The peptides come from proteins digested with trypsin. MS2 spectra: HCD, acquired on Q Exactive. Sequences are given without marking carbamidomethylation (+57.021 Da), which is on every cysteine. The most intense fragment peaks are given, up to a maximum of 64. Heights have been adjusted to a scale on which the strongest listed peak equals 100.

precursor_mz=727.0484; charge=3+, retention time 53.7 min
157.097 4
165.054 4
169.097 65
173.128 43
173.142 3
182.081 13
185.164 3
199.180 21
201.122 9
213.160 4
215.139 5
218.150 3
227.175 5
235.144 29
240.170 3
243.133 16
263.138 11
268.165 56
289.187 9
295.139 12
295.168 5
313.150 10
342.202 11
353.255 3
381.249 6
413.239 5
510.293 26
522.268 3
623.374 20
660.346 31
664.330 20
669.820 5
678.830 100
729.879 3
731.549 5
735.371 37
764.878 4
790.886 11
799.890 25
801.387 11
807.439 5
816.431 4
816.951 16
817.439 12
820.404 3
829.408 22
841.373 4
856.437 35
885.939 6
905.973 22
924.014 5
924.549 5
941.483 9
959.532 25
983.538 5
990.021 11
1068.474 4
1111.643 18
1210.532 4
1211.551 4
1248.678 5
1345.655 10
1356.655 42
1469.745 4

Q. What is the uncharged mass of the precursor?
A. Applying (m/z − 1.00728) × 3 yields 2178.123 Da.

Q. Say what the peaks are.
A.
218.150 y2 +AK
289.187 y3 +A
664.330 y6 +PYD
801.387 y7 +H
1356.655 y11
678.830 y11^2
1469.745 y12 +I
735.371 y12^2
799.890 y13^2 +E
856.437 y14^2 +L
905.973 y15^2 +V
941.483 y16^2 +A
990.021 y17^2 +P
660.346 y17^3
201.122 b2 +SI
669.820 y11-H2O^2
790.886 y13-H2O^2
173.128 a2
169.097 int(PA)
185.164 int(VL-CO)
213.160 int(VL)
215.139 int(LE-CO)
243.133 int(LE)
268.165 int(PAV)
342.202 int(VLE)
381.249 int(IPAV)
413.239 int(AVLE)
510.293 int(PAVLE)
623.374 int(PAVLEI)

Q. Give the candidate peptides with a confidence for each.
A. SIPAVLEIPSK(gg)EHPYDAAK (99%)